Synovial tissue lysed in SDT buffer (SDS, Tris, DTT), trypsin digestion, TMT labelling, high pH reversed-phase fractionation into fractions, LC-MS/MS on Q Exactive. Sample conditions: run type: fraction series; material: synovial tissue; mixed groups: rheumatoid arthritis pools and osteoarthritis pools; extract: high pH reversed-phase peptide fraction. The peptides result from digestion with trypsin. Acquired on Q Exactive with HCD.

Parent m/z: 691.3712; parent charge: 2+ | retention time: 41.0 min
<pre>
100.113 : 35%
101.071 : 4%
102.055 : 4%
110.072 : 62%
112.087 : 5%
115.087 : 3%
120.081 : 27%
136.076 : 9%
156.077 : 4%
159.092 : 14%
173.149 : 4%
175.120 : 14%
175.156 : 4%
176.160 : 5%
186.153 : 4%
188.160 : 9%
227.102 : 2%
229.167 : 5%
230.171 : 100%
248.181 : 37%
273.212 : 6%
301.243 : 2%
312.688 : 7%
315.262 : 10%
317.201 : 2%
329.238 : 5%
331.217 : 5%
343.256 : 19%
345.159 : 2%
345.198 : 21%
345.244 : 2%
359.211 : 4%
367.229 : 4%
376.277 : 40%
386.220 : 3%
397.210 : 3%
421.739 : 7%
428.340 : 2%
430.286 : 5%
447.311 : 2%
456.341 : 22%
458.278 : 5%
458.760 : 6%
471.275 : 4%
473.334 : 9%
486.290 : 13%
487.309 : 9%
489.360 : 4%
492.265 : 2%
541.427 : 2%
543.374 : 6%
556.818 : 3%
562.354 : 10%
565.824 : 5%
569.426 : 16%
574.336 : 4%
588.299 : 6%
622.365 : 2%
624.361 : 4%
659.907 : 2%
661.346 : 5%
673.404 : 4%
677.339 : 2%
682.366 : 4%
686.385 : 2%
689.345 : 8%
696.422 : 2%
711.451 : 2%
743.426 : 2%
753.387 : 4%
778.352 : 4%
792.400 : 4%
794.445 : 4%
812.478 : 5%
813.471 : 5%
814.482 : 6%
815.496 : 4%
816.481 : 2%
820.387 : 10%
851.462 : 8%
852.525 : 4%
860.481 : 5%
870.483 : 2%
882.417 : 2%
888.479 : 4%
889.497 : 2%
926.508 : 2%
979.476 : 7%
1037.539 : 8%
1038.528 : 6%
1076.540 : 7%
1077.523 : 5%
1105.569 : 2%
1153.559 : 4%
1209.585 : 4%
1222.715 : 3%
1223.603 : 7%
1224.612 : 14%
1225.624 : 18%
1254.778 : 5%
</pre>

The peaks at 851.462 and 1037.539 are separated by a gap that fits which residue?
Gap 186.077: tryptophan (W), residue mass 186.079.

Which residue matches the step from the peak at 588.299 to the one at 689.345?
The difference is 101.046, which corresponds to threonine (T), residue mass 101.048.

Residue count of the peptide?
Number of residues: 7.

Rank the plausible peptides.
[TMT6plex]-DWGTMWK[TMT6plex]
P(correct): 0.99
Other contenders: nothing close

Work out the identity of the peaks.
230.171 tag ion, 376.277 y1, 345.198 b1, 159.092 Imm-W, 820.387 b5, 562.354 y2, 689.345 b4, 1037.539 y6, 851.462 y5, 588.299 b3, 682.366 precursor-H2O(2+), 794.445 y4, 317.201 a1

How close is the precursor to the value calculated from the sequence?
Theoretical m/z = 691.3706, thus error = +0.9 ppm.